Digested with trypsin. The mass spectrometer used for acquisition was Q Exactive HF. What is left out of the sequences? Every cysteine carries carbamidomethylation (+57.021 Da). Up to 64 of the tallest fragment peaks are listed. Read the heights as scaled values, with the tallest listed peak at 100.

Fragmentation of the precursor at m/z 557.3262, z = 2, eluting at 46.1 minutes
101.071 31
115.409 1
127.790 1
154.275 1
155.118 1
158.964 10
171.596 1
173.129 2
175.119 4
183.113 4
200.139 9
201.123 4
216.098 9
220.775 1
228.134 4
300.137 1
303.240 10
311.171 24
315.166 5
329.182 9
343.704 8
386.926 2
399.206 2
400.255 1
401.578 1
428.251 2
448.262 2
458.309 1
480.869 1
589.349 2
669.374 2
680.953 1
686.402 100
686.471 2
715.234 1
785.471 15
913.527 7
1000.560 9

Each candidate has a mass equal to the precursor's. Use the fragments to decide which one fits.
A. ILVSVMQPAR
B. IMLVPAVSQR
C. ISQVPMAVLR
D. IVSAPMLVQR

Answer: C
b and y ions with a match: 2 for A, 3 for B, 11 for C and 2 for D.

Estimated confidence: secure
Ion assignments: y1 at 175.12; y4 at 458.31; y5 at 589.35; y6 at 686.40; y6++ at 343.70; y7 at 785.47; y8 at 913.53; y9 at 1000.56; b2 at 201.12; b3 at 329.18; b4 at 428.25; y6-NH3 at 669.37; b2-H2O at 183.11; b3-H2O at 311.17; a2 at 173.13; a4 at 400.26; QV-CO internal at 200.14; SQ internal at 216.10; QV internal at 228.13; PMA internal at 300.14; SQV internal at 315.17; VPMA internal at 399.21; imm. Q at 101.07